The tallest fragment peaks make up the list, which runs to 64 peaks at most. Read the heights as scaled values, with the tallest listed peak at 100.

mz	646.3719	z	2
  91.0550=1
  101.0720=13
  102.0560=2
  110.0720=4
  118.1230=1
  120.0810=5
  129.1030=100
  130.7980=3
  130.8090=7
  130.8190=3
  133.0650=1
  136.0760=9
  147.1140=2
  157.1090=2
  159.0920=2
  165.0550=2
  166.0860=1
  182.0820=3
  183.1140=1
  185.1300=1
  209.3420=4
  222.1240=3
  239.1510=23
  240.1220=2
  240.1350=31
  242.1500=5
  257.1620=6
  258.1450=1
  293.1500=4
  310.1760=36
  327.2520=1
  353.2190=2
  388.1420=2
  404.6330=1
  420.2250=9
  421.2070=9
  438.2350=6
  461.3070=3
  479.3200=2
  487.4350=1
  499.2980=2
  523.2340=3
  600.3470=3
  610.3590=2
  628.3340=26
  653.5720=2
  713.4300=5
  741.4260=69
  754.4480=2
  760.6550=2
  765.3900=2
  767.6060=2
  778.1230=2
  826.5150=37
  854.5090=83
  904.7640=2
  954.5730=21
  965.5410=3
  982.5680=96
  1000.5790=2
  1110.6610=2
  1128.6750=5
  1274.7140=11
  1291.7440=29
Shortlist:
  RVVGSELIQKY 99%
PTMs: none
Elemental formula: C58H98N16O17
Calculated monoisotopic mass: 1290.7296 Da
Error: -0.3 ppm
Bonds covered: 5 of 10
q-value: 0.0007
Protein: 26S proteasome regulatory subunit 4 (PSMC1, P62191)
Location: 249-259
Organism: Homo sapiens
Measured neutral mass: 1290.729 Da
Stretches of unproven order: R1-S5, E6-L7
Matched peaks:
  91.0550=1 unassigned
  101.0720=13 imm(Q)
  102.0560=2 imm(E)
  110.0720=4 unassigned
  118.1230=1 unassigned
  120.0810=5 unassigned
  129.1030=100 unassigned
  130.7980=3 unassigned
  130.8090=7 unassigned
  130.8190=3 unassigned
  133.0650=1 unassigned
  136.0760=9 imm(Y)
  147.1140=2 unassigned
  157.1090=2 unassigned
  159.0920=2 unassigned
  165.0550=2 unassigned
  166.0860=1 unassigned
  182.0820=3 y1
  183.1140=1 unassigned
  185.1300=1 unassigned
  209.3420=4 unassigned
  222.1240=3 unassigned
  239.1510=23 b2-NH3
  240.1220=2 unassigned
  240.1350=31 unassigned
  242.1500=5 internal IQ
  257.1620=6 internal QK
  258.1450=1 unassigned
  293.1500=4 y2-NH3
  310.1760=36 y2
  327.2520=1 a3
  353.2190=2 unassigned
  388.1420=2 unassigned
  404.6330=1 unassigned
  420.2250=9 y3-H2O
  421.2070=9 y3-NH3
  438.2350=6 y3
  461.3070=3 unassigned
  479.3200=2 unassigned
  487.4350=1 unassigned
  499.2980=2 b5
  523.2340=3 unassigned
  600.3470=3 unassigned
  610.3590=2 unassigned
  628.3340=26 unassigned
  653.5720=2 unassigned
  713.4300=5 a7
  741.4260=69 b7
  754.4480=2 unassigned
  760.6550=2 unassigned
  765.3900=2 unassigned
  767.6060=2 unassigned
  778.1230=2 unassigned
  826.5150=37 a8
  854.5090=83 b8
  904.7640=2 unassigned
  954.5730=21 a9
  965.5410=3 b9-NH3
  982.5680=96 b9
  1000.5790=2 unassigned
  1110.6610=2 b10
  1128.6750=5 unassigned
  1274.7140=11 unassigned
  1291.7440=29 p

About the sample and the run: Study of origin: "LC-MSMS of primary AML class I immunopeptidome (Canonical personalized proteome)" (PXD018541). Sample source (organism): Homo sapiens. Sample conditions: material: leukemic blasts; clinical group: acute myeloid leukemia; extract: MHC class I peptides. Digestion: none; peptides measured without protease treatment. The data come from Q Exactive HF.